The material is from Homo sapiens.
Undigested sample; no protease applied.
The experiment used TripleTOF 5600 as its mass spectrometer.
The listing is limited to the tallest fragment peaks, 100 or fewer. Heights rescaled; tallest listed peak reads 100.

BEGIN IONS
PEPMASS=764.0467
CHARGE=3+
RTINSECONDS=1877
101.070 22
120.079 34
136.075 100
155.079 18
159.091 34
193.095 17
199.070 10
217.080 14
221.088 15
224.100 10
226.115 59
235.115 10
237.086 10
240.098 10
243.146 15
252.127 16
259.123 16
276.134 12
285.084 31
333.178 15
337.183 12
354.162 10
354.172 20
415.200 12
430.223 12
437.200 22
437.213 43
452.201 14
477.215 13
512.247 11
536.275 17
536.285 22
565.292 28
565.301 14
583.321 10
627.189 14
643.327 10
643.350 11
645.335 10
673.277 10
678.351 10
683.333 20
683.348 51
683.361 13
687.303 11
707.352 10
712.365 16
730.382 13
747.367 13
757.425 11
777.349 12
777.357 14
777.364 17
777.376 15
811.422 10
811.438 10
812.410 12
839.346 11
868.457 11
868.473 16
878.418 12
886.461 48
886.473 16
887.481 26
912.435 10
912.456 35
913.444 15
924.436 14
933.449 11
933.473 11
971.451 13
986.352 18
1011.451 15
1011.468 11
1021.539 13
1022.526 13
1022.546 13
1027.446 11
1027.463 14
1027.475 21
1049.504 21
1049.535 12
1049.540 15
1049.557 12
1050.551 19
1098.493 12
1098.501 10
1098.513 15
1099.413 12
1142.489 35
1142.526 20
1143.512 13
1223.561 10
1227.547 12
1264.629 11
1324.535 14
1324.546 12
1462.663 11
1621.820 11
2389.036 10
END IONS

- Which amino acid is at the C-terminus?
  D (aspartate).

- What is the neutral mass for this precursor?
  2289.118 Da, from (m/z − 1.00728) × 3.

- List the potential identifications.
    EPRFISVGYVDDTQFVRFD	secure

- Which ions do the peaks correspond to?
  Q immonium 101.070 | F immonium 120.079 | Y immonium 136.075 | y5-H2O++ 333.178 | y3+ 437.213 | y4+ 536.285 | b5+ 643.350 | y5+ 683.348 | b6-H2O+ 712.365 | b6+ 730.382 | y6+ 811.422 | b7-H2O+ 811.438 | b8-H2O+ 868.473 | b8+ 886.473 | y7+ 912.456 | a9+ 1021.539 | a9+ 13C 1022.546 | y8+ 1027.475 | b9+ 1049.540 | b9+ 13C 1050.551 | y9+ 1142.526 | y10-H2O+ 1223.561 | b13-NH3+ 1462.663

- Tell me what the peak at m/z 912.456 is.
  The peak at m/z 912.456 is y7+: the last 7 residues (TQFVRFD), charge 1+.

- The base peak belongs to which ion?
  Ion: Y immonium. m/z: 136.075. Corresponds to the immonium ion of tyrosine.

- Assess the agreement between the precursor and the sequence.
  The error is +5.1 ppm relative to the theoretical m/z of 764.0428.